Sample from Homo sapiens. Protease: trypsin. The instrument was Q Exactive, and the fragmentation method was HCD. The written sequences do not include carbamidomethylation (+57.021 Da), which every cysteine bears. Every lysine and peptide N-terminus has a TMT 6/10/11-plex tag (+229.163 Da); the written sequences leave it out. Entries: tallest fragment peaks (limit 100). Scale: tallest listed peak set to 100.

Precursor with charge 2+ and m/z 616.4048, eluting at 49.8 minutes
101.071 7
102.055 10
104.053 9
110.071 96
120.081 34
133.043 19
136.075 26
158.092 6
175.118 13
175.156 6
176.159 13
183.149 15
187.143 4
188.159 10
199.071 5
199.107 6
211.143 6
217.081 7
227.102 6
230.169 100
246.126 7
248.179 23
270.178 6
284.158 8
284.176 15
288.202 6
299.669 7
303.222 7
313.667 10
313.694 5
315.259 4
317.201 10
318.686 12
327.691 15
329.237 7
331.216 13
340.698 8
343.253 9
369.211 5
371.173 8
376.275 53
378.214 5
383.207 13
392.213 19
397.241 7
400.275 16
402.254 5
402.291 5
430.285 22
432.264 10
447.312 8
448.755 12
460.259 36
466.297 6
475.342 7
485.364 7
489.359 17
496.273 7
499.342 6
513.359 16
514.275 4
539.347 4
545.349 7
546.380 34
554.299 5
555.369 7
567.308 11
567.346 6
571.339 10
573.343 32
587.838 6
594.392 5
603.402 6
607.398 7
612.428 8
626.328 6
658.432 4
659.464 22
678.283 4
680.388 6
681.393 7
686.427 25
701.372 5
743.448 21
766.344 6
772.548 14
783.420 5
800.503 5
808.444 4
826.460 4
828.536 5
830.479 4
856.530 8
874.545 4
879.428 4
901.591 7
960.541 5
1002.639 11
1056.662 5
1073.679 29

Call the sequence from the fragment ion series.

For the precursor at m/z 616.4048 in charge state 2+, the neutral mass is 1230.795 Da.

The y ions, taken from the C-terminus, build up from water plus a proton (19.018):
y1 376.275: +357.257 = K(+229.16)
y2 489.359: +113.084 = L/I
y3 546.380: +57.021 = G
y4 659.464: +113.084 = L/I
y5 772.548: +113.084 = L/I
y6 901.591: +129.043 = E
Last y ion to MH+: 330.21 = T with the terminal +229.16

b series | from N-terminus | start H+ (1.007):
b1 331.216: +330.209 = T with the terminal +229.16
b2 460.259: +129.043 = E
b3 573.343: +113.084 = L/I
b4 686.427: +113.084 = L/I
b5 743.448: +57.021 = G
b6 856.530: +113.082 = L/I
How far from the last b ion to MH+ minus water? 357.26 = K(+229.16)

matched_peptide = TELLGLK; calculated_mass = 1230.795 Da. These steps cannot tell L from I.

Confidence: 0.99
Interpreted peaks: 102.055 [E immonium], 230.169 [whole tag], 303.222 [a1], 331.216 [b1], 376.275 [y1], 432.264 [a2], 460.259 [b2], 489.359 [y2], 545.349 [a3], 546.380 [y3], 573.343 [b3], 607.398 [p-H2O^2], 658.432 [a4], 659.464 [y4], 686.427 [b4], 743.448 [b5], 772.548 [y5], 828.536 [a6], 856.530 [b6], 901.591 [y6]